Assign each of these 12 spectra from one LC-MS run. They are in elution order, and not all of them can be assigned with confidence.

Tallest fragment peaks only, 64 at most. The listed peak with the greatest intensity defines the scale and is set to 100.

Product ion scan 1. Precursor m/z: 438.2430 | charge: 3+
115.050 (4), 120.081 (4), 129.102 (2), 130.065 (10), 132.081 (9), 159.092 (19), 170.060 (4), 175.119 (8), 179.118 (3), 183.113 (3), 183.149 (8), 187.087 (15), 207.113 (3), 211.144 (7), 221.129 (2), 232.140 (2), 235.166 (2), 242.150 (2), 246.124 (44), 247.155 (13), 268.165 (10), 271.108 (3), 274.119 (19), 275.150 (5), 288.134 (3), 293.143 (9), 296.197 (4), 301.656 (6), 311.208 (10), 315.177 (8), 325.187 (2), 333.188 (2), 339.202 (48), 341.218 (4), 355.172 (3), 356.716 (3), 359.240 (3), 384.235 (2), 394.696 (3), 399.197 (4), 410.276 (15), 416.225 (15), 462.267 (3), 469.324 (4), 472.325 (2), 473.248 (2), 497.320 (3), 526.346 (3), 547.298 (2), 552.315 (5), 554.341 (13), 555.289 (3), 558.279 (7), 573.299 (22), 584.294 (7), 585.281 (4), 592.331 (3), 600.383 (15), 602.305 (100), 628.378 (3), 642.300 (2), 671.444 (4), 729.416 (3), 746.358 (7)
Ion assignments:
175.119	y1
462.267	y4
573.299	y5
384.235	b4
497.320	b5
554.341	b6
179.118	y3-H2O^2+
555.289	y5-H2O
469.324	a5
526.346	a6
159.092	imm. W
Possible peptides:
- LRGGLGWE(-h2o)SSLR	35%
Precursor neutral mass: 1311.707 Da

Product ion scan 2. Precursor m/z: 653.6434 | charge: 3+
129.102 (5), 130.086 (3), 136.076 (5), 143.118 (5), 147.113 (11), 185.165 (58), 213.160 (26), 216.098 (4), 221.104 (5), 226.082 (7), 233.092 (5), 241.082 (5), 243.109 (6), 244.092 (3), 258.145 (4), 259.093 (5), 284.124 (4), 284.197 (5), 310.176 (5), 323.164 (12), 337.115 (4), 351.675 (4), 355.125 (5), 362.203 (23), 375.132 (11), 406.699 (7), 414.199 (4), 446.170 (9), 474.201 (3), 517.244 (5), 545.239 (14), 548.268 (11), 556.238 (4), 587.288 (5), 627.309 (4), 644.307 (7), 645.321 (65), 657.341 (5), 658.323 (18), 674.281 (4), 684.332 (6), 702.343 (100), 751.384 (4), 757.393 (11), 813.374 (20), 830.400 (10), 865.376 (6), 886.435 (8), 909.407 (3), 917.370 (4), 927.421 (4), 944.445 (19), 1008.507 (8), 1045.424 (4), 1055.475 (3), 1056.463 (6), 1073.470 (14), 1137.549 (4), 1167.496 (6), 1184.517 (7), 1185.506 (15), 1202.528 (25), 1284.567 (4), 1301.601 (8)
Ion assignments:
147.113	y1
362.203	y3
548.268	y5
645.321	y6
323.164	y6^2+
702.343	y7
351.675	y7^2+
830.400	y8
944.445	y9
1202.528	y11
1301.601	y12
213.160	b2
284.197	b3
587.288	b6
658.323	b7
757.393	b8
886.435	b9
129.102	y1-H2O
130.086	y1-NH3
258.145	y2-NH3
627.309	y6-H2O
684.332	y7-H2O
813.374	y8-NH3
406.699	y8-H2O^2+
927.421	y9-NH3
1055.475	y10-H2O
1056.463	y10-NH3
1184.517	y11-H2O
1185.506	y11-NH3
1284.567	y12-NH3
865.376	y17-NH3^2+
185.165	a2
216.098	SQ internal
226.082	EN-H2O internal
241.082	EE-H2O internal
243.109	NQ internal
244.092	EN internal
259.093	EE internal
284.124	PGE internal
375.132	AGMN(deam) internal
Possible peptides:
- VIAGMN(deam)AVEENQGPGESQK	95%
Calculated monoisotopic mass: 1957.9051 Da
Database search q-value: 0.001
Source protein: DNA (cytosine-5)-methyltransferase 3A (DNMT3A, Q9Y6K1)
Location: 220-238
Precursor neutral mass: 1957.908 Da

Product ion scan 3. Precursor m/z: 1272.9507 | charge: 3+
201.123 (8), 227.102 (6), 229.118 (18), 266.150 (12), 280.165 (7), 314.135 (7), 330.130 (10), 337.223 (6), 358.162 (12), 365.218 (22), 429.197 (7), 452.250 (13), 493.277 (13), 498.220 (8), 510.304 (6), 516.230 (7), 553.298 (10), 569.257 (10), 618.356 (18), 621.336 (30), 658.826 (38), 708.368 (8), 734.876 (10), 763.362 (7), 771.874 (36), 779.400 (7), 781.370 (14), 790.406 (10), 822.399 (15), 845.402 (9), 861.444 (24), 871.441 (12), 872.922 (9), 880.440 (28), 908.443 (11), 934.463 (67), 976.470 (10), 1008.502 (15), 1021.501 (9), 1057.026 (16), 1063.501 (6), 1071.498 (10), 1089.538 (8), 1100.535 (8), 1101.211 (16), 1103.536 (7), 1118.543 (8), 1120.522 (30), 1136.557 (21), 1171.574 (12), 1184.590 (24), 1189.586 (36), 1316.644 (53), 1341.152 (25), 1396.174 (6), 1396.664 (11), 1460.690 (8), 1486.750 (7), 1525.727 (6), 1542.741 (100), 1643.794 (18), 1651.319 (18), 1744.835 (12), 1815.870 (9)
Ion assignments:
618.356	y5
790.406	y7
861.444	y8
976.470	y9
1063.501	y10
1120.522	y11
1316.644	y13
658.826	y13^2+
1542.741	y15
771.874	y15^2+
1643.794	y16
822.399	y16^2+
1744.835	y17
872.922	y17^2+
1815.870	y18
908.443	y18^2+
1057.026	y21^2+
1100.535	y22^2+
1184.590	y24^2+
1341.152	y27^2+
1651.319	y33^2+
229.118	b2
358.162	b3
429.197	b4
516.230	b5
781.370	b8
880.440	b9
1008.502	b10
1136.557	b11
1525.727	y15-NH3
1396.174	y28-H2O^2+
1396.664	y28-NH3^2+
1460.690	y29-NH3^2+
498.220	b5-H2O
763.362	b8-H2O
1118.543	b11-H2O
201.123	a2
227.102	PE internal
266.150	PPA internal
314.135	PTD internal
330.130	EEA internal
365.218	PPAV internal
493.277	PPAVQ internal
553.298	PASPTV internal
569.257	PTDPAS internal
621.336	PPAVQQ internal
Possible peptides:
- VEEASPPAVQQPTDPASPTVATTPEPVGSDAGDK(cam)NATK	65%
- VEEASPPAVQQPTDPASPTVATTPEPVGSDAGDKNATK(cam)	5%
Precursor neutral mass: 3815.830 Da

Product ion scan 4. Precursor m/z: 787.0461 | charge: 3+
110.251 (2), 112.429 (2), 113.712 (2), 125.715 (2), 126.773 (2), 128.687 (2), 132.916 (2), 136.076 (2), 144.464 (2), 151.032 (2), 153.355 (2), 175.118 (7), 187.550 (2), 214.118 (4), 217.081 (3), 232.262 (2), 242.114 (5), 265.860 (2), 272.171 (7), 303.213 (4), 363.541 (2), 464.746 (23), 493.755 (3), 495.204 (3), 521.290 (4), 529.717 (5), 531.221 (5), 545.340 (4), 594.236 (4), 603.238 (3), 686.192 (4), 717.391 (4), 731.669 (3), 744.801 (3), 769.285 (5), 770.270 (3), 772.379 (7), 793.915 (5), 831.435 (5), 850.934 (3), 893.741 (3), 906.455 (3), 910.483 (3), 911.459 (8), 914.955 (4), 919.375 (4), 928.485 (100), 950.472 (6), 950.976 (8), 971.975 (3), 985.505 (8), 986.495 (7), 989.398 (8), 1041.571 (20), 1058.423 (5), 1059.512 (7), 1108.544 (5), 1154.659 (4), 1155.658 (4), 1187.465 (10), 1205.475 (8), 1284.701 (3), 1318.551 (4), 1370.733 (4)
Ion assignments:
175.118	y1
303.213	y2
545.340	y4
717.391	y6
831.435	y7
928.485	y8
464.746	y8^2+
1041.571	y9
521.290	y9^2+
1154.659	y10
1370.733	y12
850.934	y16^2+
914.955	y17^2+
950.472	y18^2+
1059.512	y20^2+
242.114	b2
531.221	b5
989.398	b10
1205.475	b12
1318.551	b13
910.483	y8-H2O
911.459	y8-NH3
906.455	y17-NH3^2+
1058.423	b11-H2O
1187.465	b12-H2O
214.118	a2
217.081	SE internal
950.976	y18^2+ isotope
1155.658	y10 isotope
Possible peptides:
- (cam)-SPSMAQDSGASELLPNGDLEKR	60%
Precursor neutral mass: 2358.116 Da

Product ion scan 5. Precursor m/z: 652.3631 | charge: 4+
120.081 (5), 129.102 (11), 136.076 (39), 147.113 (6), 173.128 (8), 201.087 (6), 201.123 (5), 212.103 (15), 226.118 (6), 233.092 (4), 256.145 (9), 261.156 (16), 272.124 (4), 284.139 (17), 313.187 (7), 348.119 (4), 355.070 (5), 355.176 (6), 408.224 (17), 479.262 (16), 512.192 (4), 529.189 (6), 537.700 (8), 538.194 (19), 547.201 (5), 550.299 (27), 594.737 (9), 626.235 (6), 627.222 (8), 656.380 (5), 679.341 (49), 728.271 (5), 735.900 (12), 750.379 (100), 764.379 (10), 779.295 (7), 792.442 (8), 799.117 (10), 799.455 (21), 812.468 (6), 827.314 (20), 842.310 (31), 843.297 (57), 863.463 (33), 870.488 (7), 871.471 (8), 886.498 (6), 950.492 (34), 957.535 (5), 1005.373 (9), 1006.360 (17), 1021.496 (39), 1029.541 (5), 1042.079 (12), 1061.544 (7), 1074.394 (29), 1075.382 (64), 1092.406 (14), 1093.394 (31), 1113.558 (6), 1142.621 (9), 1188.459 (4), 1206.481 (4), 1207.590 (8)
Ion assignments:
147.113	y1
886.498	y8
957.535	y9
1142.621	y11
735.900	y15^2+
792.442	y16^2+
870.488	y18^2+
1042.079	y21^2+
799.117	y24^3+
212.103	b2
129.102	y1-H2O
201.123	y2-NH3
313.187	PSK internal
656.380	PSKPFV internal
120.081	imm. F
799.455	y24^3+ isotope
Possible peptides:
- (+26)-GQPSKPFVGVLSAGINAASPNKELAK	35%
Precursor neutral mass: 2605.423 Da

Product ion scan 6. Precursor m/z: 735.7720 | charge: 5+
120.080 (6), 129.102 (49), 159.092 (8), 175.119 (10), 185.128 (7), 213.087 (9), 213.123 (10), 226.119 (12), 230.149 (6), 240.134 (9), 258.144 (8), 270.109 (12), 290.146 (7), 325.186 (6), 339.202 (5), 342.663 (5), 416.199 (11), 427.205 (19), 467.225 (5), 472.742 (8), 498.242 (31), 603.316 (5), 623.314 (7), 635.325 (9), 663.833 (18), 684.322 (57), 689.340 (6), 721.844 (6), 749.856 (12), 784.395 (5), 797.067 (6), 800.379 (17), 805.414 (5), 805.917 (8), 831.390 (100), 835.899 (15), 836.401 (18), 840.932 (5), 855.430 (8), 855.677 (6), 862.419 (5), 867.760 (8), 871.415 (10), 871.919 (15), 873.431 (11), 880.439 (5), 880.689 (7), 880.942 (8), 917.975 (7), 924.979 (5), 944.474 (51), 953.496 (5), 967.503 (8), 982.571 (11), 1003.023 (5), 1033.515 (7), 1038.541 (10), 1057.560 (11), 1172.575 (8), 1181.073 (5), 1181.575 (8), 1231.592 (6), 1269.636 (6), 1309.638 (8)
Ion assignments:
175.119	y1
290.146	y2
427.205	y3
498.242	y4
684.322	y5
342.663	y5^2+
831.390	y6
416.199	y6^2+
944.474	y7
472.742	y7^2+
1057.560	y8
1172.575	y9
1269.636	y10
635.325	y10^2+
663.833	y11^2+
749.856	y13^2+
800.379	y14^2+
835.899	y15^2+
871.415	y16^2+
1033.515	y19^2+
689.340	y19^3+
258.144	b2
623.314	b5
603.316	b10^2+
805.414	b13^2+
917.975	b15^2+
967.503	b16^2+
1003.023	b17^2+
1038.541	b18^2+
1309.638	b24^2+
873.431	b24^3+
862.419	y16-H2O^2+
240.134	b2-H2O
339.202	b3-H2O
129.102	a1
230.149	a2
213.087	PD internal
226.119	PQ internal
270.109	DGP internal
325.186	PQV internal
467.225	TVEH internal
120.080	imm. F
159.092	imm. W
805.917	b13^2+ isotope
836.401	y15^2+ isotope
871.919	y16^2+ isotope
Possible peptides:
- (cam)-VTVEHPDKLEEKFPQVAATGDGPDIIFWAHDR	65%
Precursor neutral mass: 3673.824 Da

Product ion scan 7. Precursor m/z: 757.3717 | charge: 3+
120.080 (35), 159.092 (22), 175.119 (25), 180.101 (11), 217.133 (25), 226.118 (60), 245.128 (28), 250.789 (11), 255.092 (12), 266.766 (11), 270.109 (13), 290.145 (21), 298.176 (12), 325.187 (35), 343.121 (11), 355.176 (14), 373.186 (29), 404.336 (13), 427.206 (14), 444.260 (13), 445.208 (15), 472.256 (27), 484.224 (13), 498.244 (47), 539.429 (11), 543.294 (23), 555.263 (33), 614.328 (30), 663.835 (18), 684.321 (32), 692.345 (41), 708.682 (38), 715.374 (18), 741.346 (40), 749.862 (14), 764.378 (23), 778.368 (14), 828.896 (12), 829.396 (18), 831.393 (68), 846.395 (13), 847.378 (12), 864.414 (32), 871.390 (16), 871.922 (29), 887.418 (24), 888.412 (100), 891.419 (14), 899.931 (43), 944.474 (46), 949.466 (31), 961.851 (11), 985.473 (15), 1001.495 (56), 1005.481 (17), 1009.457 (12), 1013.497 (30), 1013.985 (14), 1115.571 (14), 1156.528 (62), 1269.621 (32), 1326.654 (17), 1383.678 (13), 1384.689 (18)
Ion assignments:
175.119	y1
290.145	y2
484.224	y3
555.263	y4
741.346	y5
888.412	y6
1001.495	y7
1326.654	y10
663.835	y10^2+
1383.678	y11
692.345	y11^2+
749.862	y12^2+
778.368	y13^2+
828.896	y14^2+
864.414	y15^2+
899.931	y16^2+
949.466	y17^2+
1013.497	y18^2+
245.128	b2
373.186	b3
472.256	b4
543.294	b5
614.328	b6
715.374	b7
887.418	b9
1156.528	b12
1269.621	b13
871.390	y6-NH3
891.419	y16-NH3^2+
355.176	b3-H2O
217.133	a2
444.260	a4
226.118	PQ internal
270.109	DGP internal
325.187	PQV internal
120.080	imm. F
159.092	imm. W
829.396	y14^2+ isotope
1384.689	y11 isotope
Possible peptides:
- FPQVAATGDGPDIIFWAH(cam)DR	50%
- FPQVAATGDGPD(cam)IIFWAHDR	15%
- FPQVAATGDGPDIIFWAHD(cam)R	5%
Precursor neutral mass: 2269.093 Da

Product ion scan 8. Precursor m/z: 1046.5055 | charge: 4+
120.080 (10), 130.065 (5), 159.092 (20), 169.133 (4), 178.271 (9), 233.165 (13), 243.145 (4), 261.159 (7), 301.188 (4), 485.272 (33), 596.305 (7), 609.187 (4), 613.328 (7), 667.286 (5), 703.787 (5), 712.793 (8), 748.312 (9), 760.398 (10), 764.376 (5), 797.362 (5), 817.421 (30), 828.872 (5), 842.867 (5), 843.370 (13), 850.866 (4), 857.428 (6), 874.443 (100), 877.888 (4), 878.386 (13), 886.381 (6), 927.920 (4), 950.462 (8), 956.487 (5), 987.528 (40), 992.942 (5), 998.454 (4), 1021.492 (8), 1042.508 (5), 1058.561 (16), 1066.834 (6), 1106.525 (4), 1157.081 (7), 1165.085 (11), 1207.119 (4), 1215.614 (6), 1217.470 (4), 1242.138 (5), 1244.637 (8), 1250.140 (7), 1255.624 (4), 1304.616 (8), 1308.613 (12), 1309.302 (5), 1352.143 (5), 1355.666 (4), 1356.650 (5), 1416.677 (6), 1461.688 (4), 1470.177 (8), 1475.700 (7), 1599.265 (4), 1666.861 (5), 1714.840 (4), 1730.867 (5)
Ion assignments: no assignments
Possible peptides: none found
Precursor neutral mass: 4181.993 Da

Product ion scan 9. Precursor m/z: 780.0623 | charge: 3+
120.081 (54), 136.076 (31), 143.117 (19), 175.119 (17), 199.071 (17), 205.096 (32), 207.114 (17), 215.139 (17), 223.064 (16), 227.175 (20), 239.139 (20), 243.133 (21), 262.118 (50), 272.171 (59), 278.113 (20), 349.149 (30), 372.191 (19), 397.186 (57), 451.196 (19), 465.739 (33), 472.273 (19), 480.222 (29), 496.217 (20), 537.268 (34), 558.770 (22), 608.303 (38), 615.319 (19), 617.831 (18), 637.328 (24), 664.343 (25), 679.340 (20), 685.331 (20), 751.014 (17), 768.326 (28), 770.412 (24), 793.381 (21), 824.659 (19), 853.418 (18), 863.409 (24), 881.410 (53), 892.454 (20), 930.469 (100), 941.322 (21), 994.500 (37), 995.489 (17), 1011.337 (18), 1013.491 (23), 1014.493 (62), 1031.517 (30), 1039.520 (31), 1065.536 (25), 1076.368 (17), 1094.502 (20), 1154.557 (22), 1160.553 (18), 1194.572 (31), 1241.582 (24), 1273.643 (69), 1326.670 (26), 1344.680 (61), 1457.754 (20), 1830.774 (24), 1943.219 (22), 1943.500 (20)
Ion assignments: no assignments
Possible peptides: unassigned
Precursor neutral mass: 2337.165 Da

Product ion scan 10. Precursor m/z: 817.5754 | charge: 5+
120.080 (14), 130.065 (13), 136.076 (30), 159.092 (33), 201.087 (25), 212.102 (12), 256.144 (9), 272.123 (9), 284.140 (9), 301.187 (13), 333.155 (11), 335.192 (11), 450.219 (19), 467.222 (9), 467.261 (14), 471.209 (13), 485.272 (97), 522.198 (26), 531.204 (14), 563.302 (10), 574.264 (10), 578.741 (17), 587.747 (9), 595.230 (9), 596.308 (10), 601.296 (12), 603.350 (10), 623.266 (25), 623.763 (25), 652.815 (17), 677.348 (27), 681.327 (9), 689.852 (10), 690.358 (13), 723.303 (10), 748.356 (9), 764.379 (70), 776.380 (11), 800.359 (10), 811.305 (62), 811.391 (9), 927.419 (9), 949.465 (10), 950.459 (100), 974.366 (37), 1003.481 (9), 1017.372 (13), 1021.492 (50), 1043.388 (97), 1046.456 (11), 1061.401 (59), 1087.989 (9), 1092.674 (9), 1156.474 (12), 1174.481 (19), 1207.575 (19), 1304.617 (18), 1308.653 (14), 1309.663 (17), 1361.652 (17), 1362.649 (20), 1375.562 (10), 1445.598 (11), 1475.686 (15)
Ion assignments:
335.192	y3
450.219	y4
563.302	y5
677.348	y6
764.379	y7
950.459	y8
1021.492	y9
1207.575	y10
1304.617	y11
652.815	y11^2+
1361.652	y12
681.327	y12^2+
1475.686	y13
595.230	b5
811.305	b7
974.366	b8
1061.401	b9
531.204	b9^2+
1174.481	b10
587.747	b10^2+
623.266	b11^2+
1445.598	b13
723.303	b13^2+
1046.456	b19^2+
927.419	b26^3+
159.092	y3-H2O^2+
467.222	y8-NH3^2+
1003.481	y9-H2O
1043.388	b9-H2O
522.198	b9-H2O^2+
1156.474	b10-H2O
578.741	b10-H2O^2+
201.087	AE internal
256.144	PW-CO internal
272.123	AEA internal
284.140	PW internal
333.155	AFN internal
120.080	imm. F
136.076	imm. Y
623.763	b11^2+ isotope
1362.649	y12 isotope
Possible peptides:
- (+26)-HMNADTDYSIAEAAFNKGETAMTINGPWAWSNIDTSK	50%
Precursor neutral mass: 4082.841 Da

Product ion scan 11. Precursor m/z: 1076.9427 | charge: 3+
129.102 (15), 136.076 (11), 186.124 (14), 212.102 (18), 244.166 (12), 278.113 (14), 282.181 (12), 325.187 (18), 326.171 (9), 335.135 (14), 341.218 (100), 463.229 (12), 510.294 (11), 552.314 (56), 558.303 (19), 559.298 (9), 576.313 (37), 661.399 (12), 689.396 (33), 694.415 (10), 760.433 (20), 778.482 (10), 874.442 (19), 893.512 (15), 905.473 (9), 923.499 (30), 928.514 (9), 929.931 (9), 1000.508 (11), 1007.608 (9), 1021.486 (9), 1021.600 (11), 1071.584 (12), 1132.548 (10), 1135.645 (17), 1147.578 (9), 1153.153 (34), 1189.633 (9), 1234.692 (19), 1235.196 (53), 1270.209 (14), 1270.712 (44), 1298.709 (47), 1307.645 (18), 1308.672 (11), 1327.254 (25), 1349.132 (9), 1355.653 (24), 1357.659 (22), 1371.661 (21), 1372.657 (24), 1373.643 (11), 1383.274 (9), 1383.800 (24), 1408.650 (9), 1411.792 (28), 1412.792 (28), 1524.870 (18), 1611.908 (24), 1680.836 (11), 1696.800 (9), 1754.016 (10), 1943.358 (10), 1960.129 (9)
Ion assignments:
244.166	y2
341.218	y3
552.314	y5
778.482	y7
893.512	y8
1021.600	y9
1135.645	y10
1298.709	y11
1411.792	y12
1524.870	y13
1611.908	y14
1153.153	y21^2+
1234.692	y22^2+
1270.209	y23^2+
278.113	b2
335.135	b3
463.229	b4
576.313	b5
689.396	b6
760.433	b7
923.499	b8
129.102	y1-H2O
558.303	b5-H2O
661.399	a6
186.124	GK internal
212.102	PN internal
282.181	PIA internal
325.187	LPN internal
510.294	PIAVE internal
136.076	imm. Y
1235.196	y22^2+ isotope
1270.712	y23^2+ isotope
1412.792	y12 isotope
Possible peptides:
- YNGKLIAYPIAVEALSLIYNKDLLPNPPK with an M+1 precursor	99%
Calculated monoisotopic mass: 3226.8006 Da
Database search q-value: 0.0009
Source protein: Maltose/maltodextrin-binding periplasmic protein (malE, P0AEX9)
Location: 125-153
Precursor neutral mass: 3227.806 Da (M+1 peak)

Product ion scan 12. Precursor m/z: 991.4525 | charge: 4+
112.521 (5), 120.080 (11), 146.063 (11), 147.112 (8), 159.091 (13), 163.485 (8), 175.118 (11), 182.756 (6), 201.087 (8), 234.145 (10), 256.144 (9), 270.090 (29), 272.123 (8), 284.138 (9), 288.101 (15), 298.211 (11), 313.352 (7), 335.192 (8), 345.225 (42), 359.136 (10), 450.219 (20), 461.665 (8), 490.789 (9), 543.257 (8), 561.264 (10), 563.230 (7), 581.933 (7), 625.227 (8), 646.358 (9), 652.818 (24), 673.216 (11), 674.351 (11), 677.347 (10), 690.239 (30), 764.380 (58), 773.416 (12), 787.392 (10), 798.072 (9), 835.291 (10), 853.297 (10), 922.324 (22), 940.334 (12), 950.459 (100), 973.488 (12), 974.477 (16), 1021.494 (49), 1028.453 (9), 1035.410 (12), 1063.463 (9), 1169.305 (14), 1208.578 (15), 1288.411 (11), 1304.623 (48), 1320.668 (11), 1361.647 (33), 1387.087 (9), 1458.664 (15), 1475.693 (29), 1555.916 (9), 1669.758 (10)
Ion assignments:
147.112	y1
234.145	y2
335.192	y3
450.219	y4
677.347	y6
764.380	y7
950.459	y8
1021.494	y9
1304.623	y11
652.818	y11^2+
1361.647	y12
1475.693	y13
288.101	b2
359.136	b3
690.239	b6
853.297	b7
940.334	b8
1458.664	y13-NH3
270.090	b2-H2O
673.216	b6-NH3
835.291	b7-H2O
922.324	b8-H2O
1035.410	b9-H2O
1063.463	b20-NH3^2+
146.063	a1
201.087	AE internal
256.144	PW-CO internal
272.123	AEA internal
284.138	PW internal
120.080	imm. F
159.091	imm. W
Possible peptides:
- (ac)-MNADTDYSIAEAAFNKGETAMTINGPWAWSNIDTSK	90%
Calculated monoisotopic mass: 3961.7775 Da
Source protein: Maltose/maltodextrin-binding periplasmic protein (malE, P0AEX9)
Location: 230-265
Precursor neutral mass: 3961.781 Da

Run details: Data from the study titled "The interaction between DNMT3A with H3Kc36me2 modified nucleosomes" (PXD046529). Material from Homo sapiens was analysed. DNMT3A1(1-427):H3Kc36me2 nucleosome complex cross-linked with EDC/sulfo-NHS, high-MW SDS-PAGE bands excised, trypsin digested, StageTip desalted; EASY-Spray 50 cm C18 nanoLC, Orbitrap Fusion Lumos, DDA, HCD, high/high acquisition. Recorded for this sample: material: recombinant DNMT3A1 (1-427) in complex with H3Kc36me2 nucleosomes; treatment: EDC/sulfo-NHS cross-linking; extract: gel bands above DNMT3A1 1-427, tryptic digest. Digestion: trypsin. What were the spectra measured on? Orbitrap Fusion Lumos.